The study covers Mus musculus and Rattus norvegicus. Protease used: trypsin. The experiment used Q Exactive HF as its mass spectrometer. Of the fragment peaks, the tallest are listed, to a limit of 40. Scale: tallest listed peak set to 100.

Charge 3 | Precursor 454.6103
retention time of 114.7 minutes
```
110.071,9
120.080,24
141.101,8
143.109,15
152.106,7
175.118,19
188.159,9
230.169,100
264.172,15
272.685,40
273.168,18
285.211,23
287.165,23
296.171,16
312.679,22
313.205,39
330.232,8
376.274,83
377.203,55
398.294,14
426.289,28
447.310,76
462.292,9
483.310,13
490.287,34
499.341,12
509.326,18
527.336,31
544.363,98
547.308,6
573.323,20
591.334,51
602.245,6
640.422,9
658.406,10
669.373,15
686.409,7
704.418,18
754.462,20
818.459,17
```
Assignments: 376.274 -> y_1 +K[+229.1629], 447.310 -> y_2 +A, 544.363 -> y_3 +P, 272.685 -> y_3^2+, 658.406 -> y_4 +N, 377.203 -> b_1 +[+229.1629]-M[+15.9949], 490.287 -> b_2 +L, 591.334 -> b_3 +T, 704.418 -> b_4 +I, 818.459 -> b_5 +N, 527.336 -> y_3-NH3, 264.172 -> y_3-NH3^2+, 754.462 -> y_5-NH3, 426.289 -> b_2-CH4SO, 573.323 -> b_3-H2O, 640.422 -> b_4-CH4SO, 686.409 -> b_4-H2O, 462.292 -> a_2, 230.169 -> intact tag
Proposed peptide: [+229.1629]-M[+15.9949]LTINPAK[+229.1629] (confidence 99%)
Modifications: a TMT 6/10/11-plex tag on the N-terminus, oxidation on M1 and a TMT 6/10/11-plex tag on K8
Formula: C55[13C]8H110N12[15N]2O16S
Mass error: -4.6 ppm
Explained intensity: 69%
Backbone bonds with an ion: 7 of 7
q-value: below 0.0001
Observed mass: 1360.809 Da